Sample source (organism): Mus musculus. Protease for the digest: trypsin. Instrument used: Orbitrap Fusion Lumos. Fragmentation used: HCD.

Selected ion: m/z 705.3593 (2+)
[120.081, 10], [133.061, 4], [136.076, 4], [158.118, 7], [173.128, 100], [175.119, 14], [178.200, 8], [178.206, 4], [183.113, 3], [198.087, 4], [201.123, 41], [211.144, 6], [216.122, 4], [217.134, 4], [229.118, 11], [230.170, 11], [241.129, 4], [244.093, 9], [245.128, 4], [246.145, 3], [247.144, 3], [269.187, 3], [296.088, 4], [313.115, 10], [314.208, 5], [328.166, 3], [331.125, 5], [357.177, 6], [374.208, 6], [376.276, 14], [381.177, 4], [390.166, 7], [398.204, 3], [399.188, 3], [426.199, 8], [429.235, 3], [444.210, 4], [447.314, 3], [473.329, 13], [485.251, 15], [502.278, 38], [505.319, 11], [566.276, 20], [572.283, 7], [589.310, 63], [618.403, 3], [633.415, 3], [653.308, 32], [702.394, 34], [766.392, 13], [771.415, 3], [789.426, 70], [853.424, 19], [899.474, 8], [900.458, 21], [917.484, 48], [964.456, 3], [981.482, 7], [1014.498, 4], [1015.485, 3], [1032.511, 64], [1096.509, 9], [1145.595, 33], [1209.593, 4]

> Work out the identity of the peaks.
  175.119 y1
  566.276 y4
  653.308 y5
  766.392 y6
  853.424 y7
  981.482 y8
  1096.509 y9
  1209.593 y10
  201.123 b2
  314.208 b3
  429.235 b4
  502.278 y4-CH4SO
  589.310 y5-CH4SO
  702.394 y6-CH4SO
  789.426 y7-CH4SO
  917.484 y8-CH4SO
  964.456 y8-NH3
  1032.511 y9-CH4SO
  1145.595 y10-CH4SO
  183.113 b2-H2O
  173.128 a2
  313.115 int DQS-H2O
  331.125 int DQS
  357.177 int LDQ
  444.210 int LDQS
  120.081 imm. F

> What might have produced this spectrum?
SILDQSISPFM(ox)R - 98%

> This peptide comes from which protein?
Sulfotransferase 1C2 (Sult1c2, Q9D939), residues 247 to 258.

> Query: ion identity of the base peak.
That peak, m/z 173.128, is a2: the first 2 residues (SI), charge 1+, minus CO.